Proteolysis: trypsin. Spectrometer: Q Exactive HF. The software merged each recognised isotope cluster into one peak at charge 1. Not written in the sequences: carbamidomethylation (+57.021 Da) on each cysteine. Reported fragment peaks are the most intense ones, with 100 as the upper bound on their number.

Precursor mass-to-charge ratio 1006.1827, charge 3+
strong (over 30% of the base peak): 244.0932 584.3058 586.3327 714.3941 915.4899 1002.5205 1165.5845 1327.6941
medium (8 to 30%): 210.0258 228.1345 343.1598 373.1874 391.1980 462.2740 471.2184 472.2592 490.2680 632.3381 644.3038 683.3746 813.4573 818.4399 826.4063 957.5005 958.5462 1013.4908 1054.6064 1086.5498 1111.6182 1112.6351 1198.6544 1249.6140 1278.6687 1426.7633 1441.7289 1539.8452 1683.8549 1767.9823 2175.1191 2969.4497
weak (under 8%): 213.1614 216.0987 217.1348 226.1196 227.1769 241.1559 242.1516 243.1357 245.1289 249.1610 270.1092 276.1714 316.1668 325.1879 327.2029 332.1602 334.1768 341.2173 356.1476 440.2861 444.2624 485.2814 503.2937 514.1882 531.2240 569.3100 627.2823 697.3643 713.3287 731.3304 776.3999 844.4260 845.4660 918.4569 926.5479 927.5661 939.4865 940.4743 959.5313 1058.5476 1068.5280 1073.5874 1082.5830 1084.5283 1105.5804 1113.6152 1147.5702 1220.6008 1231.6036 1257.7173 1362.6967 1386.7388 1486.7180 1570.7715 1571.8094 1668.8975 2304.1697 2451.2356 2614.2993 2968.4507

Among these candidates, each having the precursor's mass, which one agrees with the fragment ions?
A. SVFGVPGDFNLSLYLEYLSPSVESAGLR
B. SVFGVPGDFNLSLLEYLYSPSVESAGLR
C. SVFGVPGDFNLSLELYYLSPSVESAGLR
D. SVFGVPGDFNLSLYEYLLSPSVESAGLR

B. Matching b and y ions: 11 for A, 14 for B, 12 for C and 10 for D.

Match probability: 0.99
Peak annotations: y5 at 503.29; y6 at 632.34; y8 at 818.44; y9 at 915.49; y10 at 1002.52; y11 at 1165.58; y12 at 1278.67; y13 at 1441.73; y14 at 1570.77; y15 at 1683.85; b3 at 334.18; b4 at 391.20; b5 at 490.27; b12 at 1220.60; y5-H2O at 485.28; y11-H2O at 1147.57; b3-H2O at 316.17; b4-H2O at 373.19; b5-H2O at 472.26; b6-H2O at 569.31; a5 at 462.27; internal SAG at 216.10; internal AGL at 242.15; internal PGD at 270.11; internal PGDFN at 531.22; internal PGDFNL at 644.30